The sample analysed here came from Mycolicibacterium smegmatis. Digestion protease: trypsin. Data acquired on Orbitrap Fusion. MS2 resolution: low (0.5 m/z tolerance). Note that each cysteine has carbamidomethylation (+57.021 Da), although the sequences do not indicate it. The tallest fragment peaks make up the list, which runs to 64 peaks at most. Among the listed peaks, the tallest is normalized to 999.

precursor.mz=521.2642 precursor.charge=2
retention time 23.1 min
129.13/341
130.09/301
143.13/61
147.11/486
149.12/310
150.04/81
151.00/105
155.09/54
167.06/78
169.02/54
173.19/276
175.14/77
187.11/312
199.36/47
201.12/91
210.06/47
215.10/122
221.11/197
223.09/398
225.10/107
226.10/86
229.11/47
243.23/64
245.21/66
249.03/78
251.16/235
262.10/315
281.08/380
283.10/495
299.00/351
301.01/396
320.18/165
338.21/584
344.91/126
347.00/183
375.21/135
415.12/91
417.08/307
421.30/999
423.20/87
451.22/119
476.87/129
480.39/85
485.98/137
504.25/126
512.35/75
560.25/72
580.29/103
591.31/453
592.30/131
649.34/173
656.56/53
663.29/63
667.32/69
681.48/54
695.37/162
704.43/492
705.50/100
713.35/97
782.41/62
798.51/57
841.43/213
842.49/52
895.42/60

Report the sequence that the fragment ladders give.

The uncharged mass of the precursor at m/z 521.2642 (2+) is 1040.514 Da.

Here is the y series, read from the C-terminus and starting from water plus a proton (19.018):
y1 147.11: +128.09 = K/Q
y2 262.10: +114.99 = D
y3 375.21: +113.11 = L/I
y4 504.25: +129.04 = E
y5 591.31: +87.06 = S
y6 704.43: +113.12 = L/I
y7 841.43: +137.00 = H
From the last y ion to the whole peptide (MH+): 200.09 = possibly A + E, or L/I + S, or T + V (order not shown)

b series, reading in from the N-terminus, initial value a proton (1.007):
b2 201.12: +200.11 = possibly A + E, or L/I + S, or T + V (order not shown)
b3 338.21: +137.09 = H
b4 451.22: +113.01 = L/I
b6 667.32: +216.10 = possibly D + T, or E + S (order not shown)
b8 895.42: +228.10 = possibly D + L/I, or E + V, or M + P, or N + N (order not shown)
Between the last b ion and the whole peptide (MH+ - H2O): 128.09 = K/Q

Reading, N- to C-terminus: (200.11 Da)HLSELD(K/Q) (unresolved stretches are given as masses). Each L may be isoleucine.

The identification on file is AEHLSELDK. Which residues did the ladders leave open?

AE accounts for the 200.11 gap (calc. 200.080).
Its calculated mass is 1040.514 Da, and the precursor gives 1040.514.

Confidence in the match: 99%
Matched peaks:
m/z 129.13: y1-H2O+
m/z 147.11: y1+
m/z 173.19: a2+
m/z 201.12: b2+
m/z 245.21: y2-NH3+
m/z 262.10: y2+
m/z 320.18: b3-H2O+
m/z 338.21: b3+
m/z 375.21: y3+
m/z 421.30: y7++
m/z 423.20: a4+
m/z 451.22: b4+
m/z 476.87: y8-H2O++
m/z 485.98: y8++
m/z 504.25: y4+
m/z 512.35: precursor-H2O++
m/z 591.31: y5+
m/z 592.30: y5+ isotope
m/z 649.34: b6-H2O+
m/z 667.32: b6+
m/z 704.43: y6+
m/z 705.50: y6+ isotope
m/z 841.43: y7+
m/z 842.49: y7+ isotope
m/z 895.42: b8+